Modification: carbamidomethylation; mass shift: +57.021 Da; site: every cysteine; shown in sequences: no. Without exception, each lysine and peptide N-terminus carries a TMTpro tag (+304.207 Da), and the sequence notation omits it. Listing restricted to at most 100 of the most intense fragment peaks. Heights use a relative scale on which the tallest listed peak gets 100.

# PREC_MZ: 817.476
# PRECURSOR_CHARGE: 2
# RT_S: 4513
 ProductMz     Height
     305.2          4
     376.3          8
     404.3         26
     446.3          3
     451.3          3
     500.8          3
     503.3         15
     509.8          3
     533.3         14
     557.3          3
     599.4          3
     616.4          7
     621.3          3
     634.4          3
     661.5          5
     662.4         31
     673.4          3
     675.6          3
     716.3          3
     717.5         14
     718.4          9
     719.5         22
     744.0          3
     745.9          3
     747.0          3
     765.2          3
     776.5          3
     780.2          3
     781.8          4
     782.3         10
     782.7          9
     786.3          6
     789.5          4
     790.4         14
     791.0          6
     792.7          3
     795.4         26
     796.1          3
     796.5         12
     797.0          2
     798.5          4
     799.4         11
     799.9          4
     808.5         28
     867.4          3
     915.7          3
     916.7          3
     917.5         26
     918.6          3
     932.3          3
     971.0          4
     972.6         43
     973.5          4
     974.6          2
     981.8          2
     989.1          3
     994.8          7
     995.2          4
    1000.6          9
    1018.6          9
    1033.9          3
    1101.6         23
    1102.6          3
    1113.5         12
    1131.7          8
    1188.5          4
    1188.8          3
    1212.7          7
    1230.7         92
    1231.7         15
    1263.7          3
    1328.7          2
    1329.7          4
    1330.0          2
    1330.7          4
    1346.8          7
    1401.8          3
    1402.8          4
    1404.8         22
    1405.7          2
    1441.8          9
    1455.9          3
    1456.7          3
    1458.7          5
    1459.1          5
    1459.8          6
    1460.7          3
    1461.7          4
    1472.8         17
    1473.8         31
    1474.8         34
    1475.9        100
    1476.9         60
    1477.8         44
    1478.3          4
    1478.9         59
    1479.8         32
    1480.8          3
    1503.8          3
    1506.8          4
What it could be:
1. VEEGVVTLGGTIR (prob. 99%)
Chemical formula: C65[13C]7H125N17[15N]2O23; Share of listed intensity explained: 43%; Bonds covered: 10 of 12; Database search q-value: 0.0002
Labelled peaks:
* 1230.7 = y12
* 972.6 = y10
* 662.4 = b3
* 808.5 = precursor-18^2
* 404.3 = b1
* 917.5 = b6
* 1101.6 = y11
* 719.5 = b4
* 1231.7 = y12+i
* 503.3 = y5
* 790.4 = a5
* 717.5 = y7
* 533.3 = b2
* 1113.5 = b8-18
* 799.4 = y8-17
* 1018.6 = b7
* 1000.6 = b7-18
* 1441.8 = b12-18
* 376.3 = a1
* 1131.7 = b8
* 1212.7 = y12-18
* 1346.8 = b11
* 616.4 = y6
* 1459.8 = b12
* 973.5 = y10+i
* 798.5 = y8-18
* 1102.6 = y11+i
* 915.7 = y9
* 634.4 = a3
* 599.4 = y6-17
* 446.3 = y4
* 1460.7 = b12+i
* 918.6 = b6+i
* 1328.7 = b11-18

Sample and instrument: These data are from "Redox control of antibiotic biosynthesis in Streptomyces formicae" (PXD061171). The sample under study is from Streptomyces formicae. The digestion used trypsin. Precursors were fragmented using CID; instrument: Orbitrap Eclipse. The fragment scans are low resolution (about ±0.5 m/z).